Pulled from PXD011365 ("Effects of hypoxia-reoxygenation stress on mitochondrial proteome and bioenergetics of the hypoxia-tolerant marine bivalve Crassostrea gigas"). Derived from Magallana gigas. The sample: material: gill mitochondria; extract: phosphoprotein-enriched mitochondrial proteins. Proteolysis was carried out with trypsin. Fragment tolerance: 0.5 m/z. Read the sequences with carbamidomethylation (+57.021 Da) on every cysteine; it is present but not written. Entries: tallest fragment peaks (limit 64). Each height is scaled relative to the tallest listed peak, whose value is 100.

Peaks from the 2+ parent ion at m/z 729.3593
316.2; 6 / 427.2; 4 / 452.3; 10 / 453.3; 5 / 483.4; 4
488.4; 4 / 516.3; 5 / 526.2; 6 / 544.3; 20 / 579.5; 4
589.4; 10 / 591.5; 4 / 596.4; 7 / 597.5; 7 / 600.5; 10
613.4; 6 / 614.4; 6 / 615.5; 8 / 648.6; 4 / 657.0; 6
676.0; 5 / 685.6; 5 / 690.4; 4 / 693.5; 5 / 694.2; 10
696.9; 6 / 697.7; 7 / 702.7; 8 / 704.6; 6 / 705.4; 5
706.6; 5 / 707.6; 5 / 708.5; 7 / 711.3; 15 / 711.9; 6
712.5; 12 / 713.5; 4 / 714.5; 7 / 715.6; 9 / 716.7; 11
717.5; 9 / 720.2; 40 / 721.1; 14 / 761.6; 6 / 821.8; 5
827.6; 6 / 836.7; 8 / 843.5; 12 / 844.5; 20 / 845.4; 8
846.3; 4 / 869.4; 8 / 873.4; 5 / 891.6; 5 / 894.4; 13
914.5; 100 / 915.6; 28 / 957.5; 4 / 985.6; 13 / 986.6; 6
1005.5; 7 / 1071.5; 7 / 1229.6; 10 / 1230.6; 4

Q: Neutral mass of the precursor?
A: Using (m/z − 1.00728) × 2, the mass is 1456.704 Da.

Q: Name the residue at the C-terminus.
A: Residue: arginine (R).

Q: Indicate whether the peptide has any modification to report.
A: No modification to report.

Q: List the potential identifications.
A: VEDEAPDLTAEIR (confidence 0.99)

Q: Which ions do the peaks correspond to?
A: 316.2 a3 | 488.4 y4 | 516.3 a5 | 526.2 b5-H2O | 544.3 b5 | 589.4 y5 | 615.5 y11++ | 720.2 prec-H2O++ | 869.4 b8 | 914.5 y8 | 915.6 y8 isotope | 985.6 y9 | 986.6 y9 isotope | 1229.6 y11 | 1230.6 y11 isotope

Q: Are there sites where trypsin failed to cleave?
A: None were missed.

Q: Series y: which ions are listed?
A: y4, y5, y8, y9 and y11.